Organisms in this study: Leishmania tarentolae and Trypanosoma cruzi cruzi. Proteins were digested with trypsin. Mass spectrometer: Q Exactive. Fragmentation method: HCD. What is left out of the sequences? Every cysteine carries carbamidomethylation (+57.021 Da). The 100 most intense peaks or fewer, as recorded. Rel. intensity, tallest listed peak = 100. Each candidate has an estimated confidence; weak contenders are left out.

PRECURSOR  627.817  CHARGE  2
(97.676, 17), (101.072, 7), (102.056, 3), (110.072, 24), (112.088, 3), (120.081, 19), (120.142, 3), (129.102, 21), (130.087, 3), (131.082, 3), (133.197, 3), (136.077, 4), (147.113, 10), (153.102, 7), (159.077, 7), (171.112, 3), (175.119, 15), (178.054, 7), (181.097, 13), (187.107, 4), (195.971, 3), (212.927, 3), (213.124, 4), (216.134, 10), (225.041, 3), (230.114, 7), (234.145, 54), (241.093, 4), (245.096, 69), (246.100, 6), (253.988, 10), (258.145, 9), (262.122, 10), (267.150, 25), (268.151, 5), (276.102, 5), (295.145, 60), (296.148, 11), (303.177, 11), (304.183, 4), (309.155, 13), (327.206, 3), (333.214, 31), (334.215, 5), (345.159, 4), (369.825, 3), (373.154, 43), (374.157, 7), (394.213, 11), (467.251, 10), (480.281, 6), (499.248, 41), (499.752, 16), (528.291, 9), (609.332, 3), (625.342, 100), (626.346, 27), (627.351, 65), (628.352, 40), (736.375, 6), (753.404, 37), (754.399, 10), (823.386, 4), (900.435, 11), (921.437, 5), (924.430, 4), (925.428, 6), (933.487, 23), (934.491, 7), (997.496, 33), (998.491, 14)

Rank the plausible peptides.
* SGIPM[Oxidation]QPPQQR [high]

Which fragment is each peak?
101.07 -> Imm-Q, 112.09 -> Imm-R-NH3, 175.12 -> y1, 258.15 -> b3, 303.18 -> y2, 304.18 -> y2 isotope, 373.15 -> PM[Oxidation]Q internal, 374.16 -> PM[Oxidation]Q internal isotope, 467.25 -> y8-CH4SO 2+, 499.25 -> y8 2+, 499.75 -> y8 2+ isotope, 528.29 -> y4, 625.34 -> y5, 626.35 -> y5 isotope, 736.38 -> y6-NH3, 753.40 -> y6, 900.44 -> y7, 933.49 -> y8-CH4SO, 934.49 -> y8-CH4SO isotope, 997.50 -> y8, 998.49 -> y8 isotope

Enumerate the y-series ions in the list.
y1, y2, y4, y5, y6, y7 and y8.

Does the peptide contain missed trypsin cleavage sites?
It has none.